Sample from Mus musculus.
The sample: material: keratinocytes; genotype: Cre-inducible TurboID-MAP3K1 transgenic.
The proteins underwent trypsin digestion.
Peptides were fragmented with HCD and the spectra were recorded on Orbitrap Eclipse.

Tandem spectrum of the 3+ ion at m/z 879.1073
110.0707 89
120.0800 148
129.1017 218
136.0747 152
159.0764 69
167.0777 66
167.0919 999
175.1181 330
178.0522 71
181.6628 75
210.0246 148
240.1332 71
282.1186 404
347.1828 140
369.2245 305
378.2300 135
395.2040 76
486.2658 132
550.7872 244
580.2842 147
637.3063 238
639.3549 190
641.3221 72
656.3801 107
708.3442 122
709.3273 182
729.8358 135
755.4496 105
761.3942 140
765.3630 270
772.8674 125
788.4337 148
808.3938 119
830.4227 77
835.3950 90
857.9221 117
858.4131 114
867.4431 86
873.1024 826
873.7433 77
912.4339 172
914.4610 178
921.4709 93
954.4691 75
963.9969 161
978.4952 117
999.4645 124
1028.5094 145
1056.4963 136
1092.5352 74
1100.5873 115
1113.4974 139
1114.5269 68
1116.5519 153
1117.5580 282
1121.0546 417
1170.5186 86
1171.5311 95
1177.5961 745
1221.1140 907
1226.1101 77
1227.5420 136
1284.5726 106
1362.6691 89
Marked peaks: {"y1 +R": 175.1181, "y5": 656.3801, "y6 +V": 755.4496, "y6 2+": 378.2300, "y8 2+ +SE": 486.2658, "y9 2+ +E": 550.7872, "y14 2+": 772.8674, "y16 2+ +GI": 857.9221, "y17 2+ +I": 914.4610, "y18 2+ +V": 963.9969, "y19 2+ +E": 1028.5094, "y20 2+ +Q": 1092.5352, "y21 2+ +G": 1121.0546, "y22 2+ +L": 1177.5961, "y23 2+ +S": 1221.1140, "b2 +H[+57.0215]S": 282.1186, "b3 +L": 395.2040, "b5 +GQ": 580.2842, "b6 +E": 709.3273, "b7 +V": 808.3938, "b8 +I": 921.4709, "b9 +G": 978.4952, "y5-NH3": 639.3549, "y6-H2O 2+": 369.2245, "a1": 167.0919, "precursor-H2O 3+": 873.1024, "imm(H)": 110.0707}
Proposed sequence: H[+57.0215]SLGQEVIGIGGSQDESEVPVRER
Probability: 75%
Competing matches: [+57.0215]-HSLGQEVIGIGGSQDESEVPVRER, 15%
The site of the modification is ambiguous.
Protein: 182 kDa tankyrase-1-binding protein (Tnks1bp1, P58871) | Residues: 795-818 | Neutral mass: 2634.300 Da